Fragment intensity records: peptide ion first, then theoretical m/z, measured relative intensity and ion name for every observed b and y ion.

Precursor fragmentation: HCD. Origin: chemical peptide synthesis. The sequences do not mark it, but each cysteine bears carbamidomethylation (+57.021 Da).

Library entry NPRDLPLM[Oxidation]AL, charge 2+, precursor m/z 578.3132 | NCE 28
132.1019 : 11 y1
203.1390 : 31 y2
298.6612 : 2 b5^2
347.1876 : 33 b6^2
350.1744 : 19 y3
368.2041 : 2 b3
403.7296 : 25 b7^2
463.2585 : 11 y4
477.2473 : 100 b8^2
483.2310 : 7 b4
512.7659 : 27 b9^2
521.2917 : 1 y9^2
560.3112 : 24 y5
596.3151 : 69 b5
806.4519 : 80 b7
953.4873 : 46 b8
1024.5244 : 12 b9

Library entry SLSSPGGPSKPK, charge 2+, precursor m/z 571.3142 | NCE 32
147.1128 : 3 y1
201.1234 : 41 b2
244.1656 : 14 y2
288.1554 : 10 b3
375.1874 : 1 b4
384.2242 : 43 y8^2
427.7402 : 10 y9^2
471.2562 : 11 y10^2
527.7982 : 1 y11^2
556.3453 : 5 y5
613.3668 : 9 y6
670.3882 : 11 y7
683.3359 : 1 b8
767.4410 : 100 y8
854.4730 : 11 y9
898.4629 : 1 b10
941.5051 : 29 y10

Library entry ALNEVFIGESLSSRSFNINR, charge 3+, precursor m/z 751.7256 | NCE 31
175.1190 : 11 y1
185.1284 : 12 b2
299.1714 : 11 b3
428.2140 : 11 b4
527.2824 : 3 b5
540.7809 : 2 y9^2
640.8389 : 10 y11^2
663.3573 : 2 y5
705.3602 : 3 y12^2
733.8710 : 54 y13^2
750.3893 : 3 y6
752.3937 : 40 b14^2
790.4130 : 44 y14^2
863.9472 : 100 y15^2
913.4814 : 53 y16^2
978.0027 : 21 y17^2
1035.0242 : 33 y18^2

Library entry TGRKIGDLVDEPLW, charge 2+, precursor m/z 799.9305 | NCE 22
205.0972 : 6 y1
315.1775 : 1 b3
318.1812 : 7 y2
415.2340 : 53 y3
443.2725 : 2 b4
470.7823 : 1 b9^2
528.2958 : 10 b10^2
544.2766 : 16 y4
556.3566 : 5 b5
592.8171 : 13 b11^2
613.3780 : 1 b6
641.3435 : 25 b12^2
659.3035 : 3 y5
697.8856 : 100 b13^2
720.8959 : 1 y12^2
728.4050 : 10 b7
749.4066 : 1 y13^2
758.3719 : 2 y6
841.4890 : 4 b8
871.4560 : 4 y7
940.5574 : 10 b9
1043.5044 : 1 y9
1055.5844 : 18 b10
1184.6270 : 31 b11
1284.6835 : 1 y11
1394.7638 : 2 b13

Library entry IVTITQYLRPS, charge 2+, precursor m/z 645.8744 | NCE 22
203.1026 : 100 y2
213.1598 : 89 b2
314.2074 : 45 b3
359.2037 : 56 y3
382.2085 : 1 y6^2
427.2915 : 14 b4
432.7323 : 11 y7^2
472.2878 : 26 y4
489.2744 : 3 y8^2
528.3392 : 11 b5
539.7982 : 34 y9^2
544.8268 : 53 b9^2
589.3324 : 5 y10^2
593.3531 : 1 b10^2
635.3511 : 33 y5
656.3978 : 5 b6
763.4097 : 30 y6
819.4611 : 7 b7
864.4574 : 77 y7
932.5452 : 6 b8
977.5414 : 20 y8
1078.5891 : 83 y9
1088.6462 : 48 b9
1177.6576 : 4 y10

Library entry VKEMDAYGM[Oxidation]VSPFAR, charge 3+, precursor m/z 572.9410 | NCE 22
175.1190 : 3 y1
228.1707 : 6 b2
245.6423 : 16 y4^2
289.1583 : 18 y5^2
338.6925 : 3 y6^2
357.2133 : 1 b3
393.2245 : 3 y3
412.2102 : 11 y7^2
419.1942 : 1 b7^2
440.7209 : 12 y8^2
447.7049 : 5 b8^2
488.2537 : 3 b4
490.2773 : 100 y4
521.2227 : 39 b9^2
522.2526 : 11 y9^2
557.7711 : 5 y10^2
570.7568 : 16 b10^2
577.3093 : 92 y5
603.2807 : 5 b5
614.2728 : 33 b11^2
615.2846 : 6 y11^2
674.3178 : 13 b6
676.3777 : 46 y6
680.8049 : 1 y12^2
736.3334 : 1 b13^2
745.3262 : 3 y13^2
809.3736 : 4 y14^2
823.4131 : 5 y7
837.3811 : 14 b7
880.4346 : 11 y8
894.4026 : 18 b8
1041.4380 : 22 b9
1140.5063 : 8 b10
1227.5385 : 2 b11

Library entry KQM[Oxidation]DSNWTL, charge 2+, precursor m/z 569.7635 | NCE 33
132.1019 : 49 y1
233.1496 : 100 y2
257.1608 : 5 b2
404.1962 : 9 b3
453.6924 : 8 b7^2
519.2231 : 20 b4
606.2552 : 12 b5
720.2981 : 94 b6
906.3774 : 48 b7
1007.4251 : 4 b8

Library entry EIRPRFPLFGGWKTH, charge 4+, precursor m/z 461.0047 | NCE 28
156.0768 : 31 y1
193.1133 : 2 y3^2
257.1244 : 17 y2
267.1573 : 2 b6^3
278.1415 : 1 y7^3
286.1530 : 10 y4^2
314.6637 : 19 y5^2
326.6981 : 7 b5^2
337.2029 : 1 b8^3
343.1745 : 20 y6^2
348.1871 : 3 y9^3
385.2194 : 26 y3
386.2257 : 6 b9^3
397.2100 : 1 y10^3
399.2350 : 2 b3
400.2323 : 21 b6^2
405.2328 : 1 b10^3
416.7086 : 8 y7^2
424.2400 : 1 b11^3
448.7587 : 2 b7^2
473.2507 : 3 y8^2
481.5946 : 6 y12^3
486.2664 : 2 b12^3
496.2878 : 7 b4
505.3007 : 100 b8^2
521.7771 : 6 y9^2
528.9648 : 1 b13^3
562.6473 : 8 b14^3
571.2987 : 10 y4
578.8349 : 18 b9^2
595.3113 : 2 y10^2
607.3456 : 21 b10^2
628.3202 : 10 y5
635.8564 : 36 b11^2
685.3416 : 18 y6
728.8961 : 10 b12^2
792.9435 : 1 b13^2
832.4100 : 4 y7

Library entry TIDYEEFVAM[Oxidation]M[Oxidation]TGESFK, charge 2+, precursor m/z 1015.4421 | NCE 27
147.1128 : 9 y1
215.1390 : 21 b2
294.1812 : 10 y2
330.1660 : 44 b3
381.2133 : 25 y3
493.2293 : 10 b4
510.2558 : 2 y4
567.2773 : 18 y5
622.2719 : 9 b5
640.2885 : 3 y11^2
668.3250 : 17 y6
751.3145 : 19 b6
815.3604 : 19 y7
898.3829 : 27 b7
962.3958 : 33 y8
997.4513 : 10 b8
1033.4329 : 100 y9
1068.4884 : 29 b9
1132.5013 : 49 y10
1279.5697 : 40 y11
1408.6123 : 35 y12
1537.6549 : 21 y13
1700.7183 : 2 y14
1815.7452 : 9 y15

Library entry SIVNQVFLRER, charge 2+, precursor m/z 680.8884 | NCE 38
175.1190 : 66 y1
201.1234 : 100 b2
300.1918 : 16 b3
304.1616 : 15 y2
360.7112 : 2 y5^2
410.2454 : 5 y6^2
414.2347 : 10 b4
460.2627 : 5 y3
474.2747 : 6 y7^2
531.2961 : 24 y8^2
542.2933 : 8 b5
573.3467 : 5 y4
580.8304 : 40 y9^2
637.3724 : 5 y10^2
641.3617 : 2 b6
720.4152 : 18 y5
819.4835 : 11 y6
947.5421 : 9 y7
1057.6152 : 8 b9
1061.5851 : 20 y8
1160.6534 : 9 y9
1186.6578 : 7 b10

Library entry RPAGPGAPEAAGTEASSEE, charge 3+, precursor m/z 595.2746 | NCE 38
148.0604 : 96 y1
254.1611 : 4 b2
268.6506 : 2 b6^2
277.1030 : 4 y2
304.1692 : 14 b7^2
325.1983 : 3 b3
352.6956 : 11 b8^2
364.1351 : 3 y3
382.2197 : 7 b4
417.2169 : 15 b9^2
452.7354 : 27 b10^2
488.2540 : 13 b11^2
516.7647 : 9 b12^2
536.2939 : 19 b6
567.2885 : 6 b13^2
607.3311 : 100 b7
833.4265 : 36 b9
904.4636 : 19 b10
975.5007 : 12 b11
1032.5221 : 9 b12
1133.5698 : 3 b13
1262.6124 : 2 b14